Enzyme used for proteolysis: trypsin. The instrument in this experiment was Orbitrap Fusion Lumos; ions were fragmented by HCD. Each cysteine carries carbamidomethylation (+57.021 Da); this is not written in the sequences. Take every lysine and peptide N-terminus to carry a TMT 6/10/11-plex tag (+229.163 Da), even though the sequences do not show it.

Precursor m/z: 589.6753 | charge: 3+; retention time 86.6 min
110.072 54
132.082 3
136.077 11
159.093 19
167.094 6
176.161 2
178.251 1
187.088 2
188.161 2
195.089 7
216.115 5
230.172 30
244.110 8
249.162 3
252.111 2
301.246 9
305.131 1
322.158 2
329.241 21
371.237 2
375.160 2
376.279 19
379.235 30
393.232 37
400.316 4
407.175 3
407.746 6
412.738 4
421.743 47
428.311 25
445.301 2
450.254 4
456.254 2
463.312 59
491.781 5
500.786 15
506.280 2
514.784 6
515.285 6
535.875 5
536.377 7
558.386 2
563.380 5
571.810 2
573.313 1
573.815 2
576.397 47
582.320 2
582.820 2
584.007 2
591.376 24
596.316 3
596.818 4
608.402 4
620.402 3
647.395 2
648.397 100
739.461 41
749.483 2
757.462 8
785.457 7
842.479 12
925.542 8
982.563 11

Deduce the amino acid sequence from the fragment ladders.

Converting the precursor at m/z 589.6753 (3+) to neutral mass gives 1766.004 Da.

For the y series, read from the C-terminus and start from water plus a proton (19.018):
y1 376.279: +357.261 = K(+229.16)
y2 463.312: +87.033 = S
y3 576.397: +113.085 = L/I
y4 739.461: +163.064 = Y
y5 925.542: +186.081 = W
y6 982.563: +57.021 = G
MH+ - last y ion: 784.45 = a gap, not read here

The b ions, taken from the N-terminus, build up from a proton (1.007):
b1 329.241: +328.234 = V with the terminal +229.16
b2 428.311: +99.070 = V
b3 591.376: +163.065 = Y
b4 648.397: +57.021 = G
b5 785.457: +137.060 = H
b6 842.479: +57.022 = G

The peptide matched here is VVYGHGWYLSK; its mass is calculated as 1765.992 Da. The steps do not tell L from I, so the letters chosen there are not shown by the ladders.

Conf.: 99%
Marked peaks:
| m/z | ion |
|---|---|
| 110.072 | imm. H |
| 136.077 | imm. Y |
| 159.093 | imm. W |
| 167.094 | GH-CO internal |
| 195.089 | GH internal |
| 216.115 | GW-CO internal |
| 230.172 | tag ion |
| 244.110 | GW internal |
| 252.111 | GHG internal |
| 301.246 | a1 |
| 329.241 | b1 |
| 376.279 | y1 |
| 393.232 | b5²⁺ |
| 400.316 | a2 |
| 407.175 | GWY internal |
| 412.738 | b6-H2O²⁺ |
| 421.743 | b6²⁺ |
| 428.311 | b2 |
| 445.301 | y2-H2O |
| 463.312 | y2 |
| 491.781 | y6²⁺ |
| 514.784 | b7²⁺ |
| 515.285 | b7²⁺ M+1 |
| 558.386 | y3-H2O |
| 563.380 | a3 |
| 576.397 | y3 |
| 591.376 | b3 |
| 596.316 | b8²⁺ |
| 596.818 | b8²⁺ M+1 |
| 620.402 | a4 |
| 648.397 | b4 |
| 739.461 | y4 |
| 757.462 | a5 |
| 785.457 | b5 |
| 842.479 | b6 |
| 925.542 | y5 |
| 982.563 | y6 |